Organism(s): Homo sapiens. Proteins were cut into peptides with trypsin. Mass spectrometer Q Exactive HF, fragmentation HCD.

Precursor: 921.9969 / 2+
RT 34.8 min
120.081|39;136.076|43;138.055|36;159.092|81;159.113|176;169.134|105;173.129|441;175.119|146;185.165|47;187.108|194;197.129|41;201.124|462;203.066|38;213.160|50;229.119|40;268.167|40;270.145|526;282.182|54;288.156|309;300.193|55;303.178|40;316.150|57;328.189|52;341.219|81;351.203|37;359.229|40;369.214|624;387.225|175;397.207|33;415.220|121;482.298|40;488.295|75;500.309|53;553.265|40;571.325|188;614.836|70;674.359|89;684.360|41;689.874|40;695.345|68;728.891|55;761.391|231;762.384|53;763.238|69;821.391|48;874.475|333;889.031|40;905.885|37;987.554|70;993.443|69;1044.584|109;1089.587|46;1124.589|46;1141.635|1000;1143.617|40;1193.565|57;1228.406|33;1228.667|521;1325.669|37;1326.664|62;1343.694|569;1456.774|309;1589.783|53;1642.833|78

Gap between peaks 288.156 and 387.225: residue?
Measured gap 99.069 versus residue mass 99.068: a match to valine (V).

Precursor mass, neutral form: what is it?
The neutral mass is 1841.979 Da, from (m/z − 1.00728) × 2.

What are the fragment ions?
y1 +R	175.119
y2 +Q	303.178
y3 +K(cam)	488.295
y5 +GE	674.359
y6 +S	761.391
y7 +L	874.475
y8 +I	987.554
y9 +G	1044.584
y10 +P	1141.635
y10++	571.325
y11 +S	1228.667
y11++	614.836
y12 +D	1343.694
y13 +I	1456.774
y13++	728.891
b2 +SI	201.124
b3 +S	288.156
b4 +V	387.225
b5 +I	500.309
y12-NH3	1326.664
b3-H2O	270.145
b4-H2O	369.214
b5-H2O	482.298
b7-H2O	684.360
a2	173.129
a4	359.229
SV-CO internal	159.113
VI-CO internal	185.165
SV internal	187.108
DS internal	203.066
VI internal	213.160
ID internal	229.119
PGI internal	268.167
ISV-H2O internal	282.182
ISV internal	300.193
IDS internal	316.150
VID internal	328.189
SVID internal	415.220

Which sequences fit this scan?
SISVIDSPGILSGEK(cam)QR
Reliability: 0.90

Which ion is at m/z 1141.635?
The ion at m/z 1141.635 is y10, corresponding to the last 10 residues (PGILSGEKQR), charge 1+.

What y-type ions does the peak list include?
y1, y2, y3, y5, y6, y7, y8, y9, y10, y11, y12 and y13.

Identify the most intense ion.
The signal at m/z 1141.635 corresponds to y10, namely the last 10 residues (PGILSGEKQR), charge 1+.